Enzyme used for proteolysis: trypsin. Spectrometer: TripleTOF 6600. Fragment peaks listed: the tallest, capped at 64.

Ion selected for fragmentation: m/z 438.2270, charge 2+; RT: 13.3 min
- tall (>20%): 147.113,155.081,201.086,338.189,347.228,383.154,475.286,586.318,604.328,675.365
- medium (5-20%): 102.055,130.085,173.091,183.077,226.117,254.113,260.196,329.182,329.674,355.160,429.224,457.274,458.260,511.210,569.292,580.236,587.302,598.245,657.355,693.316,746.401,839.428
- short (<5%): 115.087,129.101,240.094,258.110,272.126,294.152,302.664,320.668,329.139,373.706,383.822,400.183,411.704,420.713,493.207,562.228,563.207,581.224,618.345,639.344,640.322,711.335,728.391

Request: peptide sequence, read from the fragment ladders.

The 2+ precursor ion, m/z 438.2270, has neutral mass 874.439 Da.

Here is the y series, read from the C-terminus and starting from water plus a proton (19.018):
y1 147.113: +128.095 = K
y2 260.196: +113.083 = L/I
y3 347.228: +87.032 = S
y4 475.286: +128.058 = Q
y5 604.328: +129.042 = E
y6 675.365: +71.037 = A
y7 746.401: +71.036 = A
What remains between the final y ion and the whole peptide (MH+)? 129.05 = E

From a start of one proton (1.007), the b ions read from the N-terminal end:
b2 201.086: +200.079 = possibly A + E (order not shown)
b3 272.126: +71.040 = A

The matched peptide reads EAAEQSLK and has a calculated mass of 874.440 Da. Note that the steps do not separate L from I.

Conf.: 0.99
Peaks accounted for:
102.055  a1
129.101  y1-H2O
130.085  y1-NH3
147.113  y1
173.091  a2
183.077  b2-H2O
201.086  b2
254.113  b3-H2O
258.110  internal-EQ
260.196  y2
272.126  b3
294.152  y5-NH3++
302.664  y5++
329.182  y6-H2O++
329.674  y6-NH3++
338.189  y6++
347.228  y3
373.706  y7++
383.154  b4-H2O
400.183  internal-AAEQ
429.224  precursor-H2O++
457.274  y4-H2O
458.260  y4-NH3
475.286  y4
511.210  b5-H2O
586.318  y5-H2O
587.302  y5-NH3
598.245  b6-H2O
604.328  y5
657.355  y6-H2O
675.365  y6
711.335  b7-H2O
728.391  y7-H2O
746.401  y7